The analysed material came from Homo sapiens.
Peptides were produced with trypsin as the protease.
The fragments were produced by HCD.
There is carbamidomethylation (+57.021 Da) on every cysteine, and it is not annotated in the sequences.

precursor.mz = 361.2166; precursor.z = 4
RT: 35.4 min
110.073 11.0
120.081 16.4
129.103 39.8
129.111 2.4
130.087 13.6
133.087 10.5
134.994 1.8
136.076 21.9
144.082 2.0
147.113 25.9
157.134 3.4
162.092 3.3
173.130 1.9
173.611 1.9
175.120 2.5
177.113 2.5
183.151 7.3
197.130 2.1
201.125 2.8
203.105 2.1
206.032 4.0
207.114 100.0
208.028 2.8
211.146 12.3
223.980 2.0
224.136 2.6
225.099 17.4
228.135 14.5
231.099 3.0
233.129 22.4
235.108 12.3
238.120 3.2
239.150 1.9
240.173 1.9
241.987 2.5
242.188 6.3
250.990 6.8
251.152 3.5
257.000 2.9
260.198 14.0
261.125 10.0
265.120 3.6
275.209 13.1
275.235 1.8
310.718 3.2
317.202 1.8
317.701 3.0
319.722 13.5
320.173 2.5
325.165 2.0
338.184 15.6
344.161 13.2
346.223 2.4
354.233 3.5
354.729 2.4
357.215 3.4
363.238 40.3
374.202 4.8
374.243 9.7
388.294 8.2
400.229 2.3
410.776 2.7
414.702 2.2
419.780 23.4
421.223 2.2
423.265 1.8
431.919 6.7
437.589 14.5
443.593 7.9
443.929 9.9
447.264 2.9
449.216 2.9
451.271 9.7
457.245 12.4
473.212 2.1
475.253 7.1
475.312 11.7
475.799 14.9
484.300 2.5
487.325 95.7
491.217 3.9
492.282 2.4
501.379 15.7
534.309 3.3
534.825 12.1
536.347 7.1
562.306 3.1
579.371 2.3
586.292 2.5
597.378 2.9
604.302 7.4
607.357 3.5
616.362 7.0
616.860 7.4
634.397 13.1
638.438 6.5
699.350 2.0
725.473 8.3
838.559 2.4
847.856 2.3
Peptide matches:
1. IPYTELSHIIKK, probability 99%
Modifications: none
Theoretical neutral mass: 1440.8341 Da
Error: +2.2 ppm
Protein: Histone acetyltransferase KAT2A (KAT2A, Q92830)
Taxon: Homo sapiens
Neutral mass: 1440.837 Da
Order taken from the database: none
Explained peaks: imm(H) (110.073), y1-H2O (129.103), y1-NH3 (130.087), imm(Y) (136.076), y1 (147.113), a2 (183.151), b2 (211.146), y2 (275.209), y5(2+) (319.722), int LSH-H2O (320.173), int LSH (338.184), y6-H2O(2+) (354.233), y6-NH3(2+) (354.729), y6(2+) (363.238), y3 (388.294), y7-H2O(2+) (410.776), y7(2+) (419.780), y11(3+) (443.593), y11(3+) 13C (443.929), a4 (447.264), int LSHI (451.271), b4-H2O (457.245), b4 (475.253), y8(2+) (484.300), int PYTE (491.217), y4 (501.379), y9(2+) (534.825), b5-H2O (586.292), b5 (604.302), y10-H2O(2+) (607.357), y10(2+) (616.362), y10(2+) 13C (616.860), y5 (638.438), y6 (725.473), y7 (838.559)